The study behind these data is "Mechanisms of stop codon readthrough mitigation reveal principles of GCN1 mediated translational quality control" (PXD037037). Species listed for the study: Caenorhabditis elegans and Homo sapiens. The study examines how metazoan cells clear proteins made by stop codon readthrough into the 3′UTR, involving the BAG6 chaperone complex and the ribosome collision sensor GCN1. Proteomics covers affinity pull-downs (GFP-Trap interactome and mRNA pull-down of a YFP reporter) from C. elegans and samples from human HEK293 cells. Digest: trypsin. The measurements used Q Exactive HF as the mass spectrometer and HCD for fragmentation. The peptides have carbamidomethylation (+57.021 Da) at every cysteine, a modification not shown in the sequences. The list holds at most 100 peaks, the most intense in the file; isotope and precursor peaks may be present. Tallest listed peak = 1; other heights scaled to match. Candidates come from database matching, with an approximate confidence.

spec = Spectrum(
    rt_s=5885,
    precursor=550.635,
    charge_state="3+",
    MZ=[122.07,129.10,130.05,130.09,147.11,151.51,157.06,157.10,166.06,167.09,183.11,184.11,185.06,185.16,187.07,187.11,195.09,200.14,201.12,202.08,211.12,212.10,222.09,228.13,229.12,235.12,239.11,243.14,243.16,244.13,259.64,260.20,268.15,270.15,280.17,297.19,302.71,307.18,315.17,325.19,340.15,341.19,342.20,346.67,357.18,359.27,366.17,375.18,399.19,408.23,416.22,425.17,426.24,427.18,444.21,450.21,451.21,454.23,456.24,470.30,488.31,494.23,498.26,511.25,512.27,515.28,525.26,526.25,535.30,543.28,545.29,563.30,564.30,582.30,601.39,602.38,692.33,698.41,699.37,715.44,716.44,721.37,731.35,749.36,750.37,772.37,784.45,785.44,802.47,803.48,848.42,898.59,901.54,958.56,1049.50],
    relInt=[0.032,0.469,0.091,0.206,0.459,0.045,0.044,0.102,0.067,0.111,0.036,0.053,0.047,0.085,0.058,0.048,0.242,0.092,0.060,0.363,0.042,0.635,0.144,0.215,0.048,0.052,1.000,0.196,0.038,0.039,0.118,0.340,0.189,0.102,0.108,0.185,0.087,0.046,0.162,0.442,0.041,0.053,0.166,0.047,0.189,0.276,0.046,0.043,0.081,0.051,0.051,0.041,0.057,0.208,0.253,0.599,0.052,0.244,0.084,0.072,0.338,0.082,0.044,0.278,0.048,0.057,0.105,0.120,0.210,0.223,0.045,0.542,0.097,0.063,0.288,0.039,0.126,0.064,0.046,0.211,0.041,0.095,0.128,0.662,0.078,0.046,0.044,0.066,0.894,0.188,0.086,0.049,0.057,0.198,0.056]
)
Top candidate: THPNIEGVSNLEVIK
Reliability: firm
Bond coverage: 12 of 14 | Taxon: Caenorhabditis elegans | Order not shown by the fragments: T1-H2, P3-N4
Labelled peaks: 129.10 is y1-H2O; 130.09 is y1-NH3; 147.11 is y1; 157.10 is int(GV); 184.11 is int(PN-CO); 187.07 is int(EG); 187.11 is int(VS); 200.14 is int(NI-CO); 201.12 is int(EV-CO); 202.08 is int(SN); 211.12 is a2; 212.10 is int(PN); 228.13 is int(NI); 229.12 is int(EV); 235.12 is int(HP); 239.11 is b2; 243.14 is int(IE); 244.13 is int(GVS); 260.20 is y2; 315.17 is int(SNL); 325.19 is int(PNI); 342.20 is int(LEV); 346.67 is b6²⁺; 357.18 is int(NIE); 359.27 is y3; 366.17 is b7-H2O²⁺; 375.18 is b7²⁺; 444.21 is int(SNLE); 450.21 is b4; 451.21 is b4 isotope; 454.23 is int(PNIE); 456.24 is int(NLEV); 470.30 is y4-H2O; 488.31 is y4; 511.25 is int(PNIEG); 535.30 is y10-H2O²⁺; 563.30 is b5; 564.30 is b5 isotope; 601.39 is y5; 692.33 is b6; 698.41 is y6-NH3; 715.44 is y6; 716.44 is y6 isotope; 721.37 is a7; 731.35 is b7-H2O; 749.36 is b7; 750.37 is b7 isotope; 784.45 is y7-H2O; 785.44 is y7-NH3; 802.47 is y7; 803.48 is y7 isotope; 848.42 is b8; 901.54 is y8; 958.56 is y9; 1049.50 is b10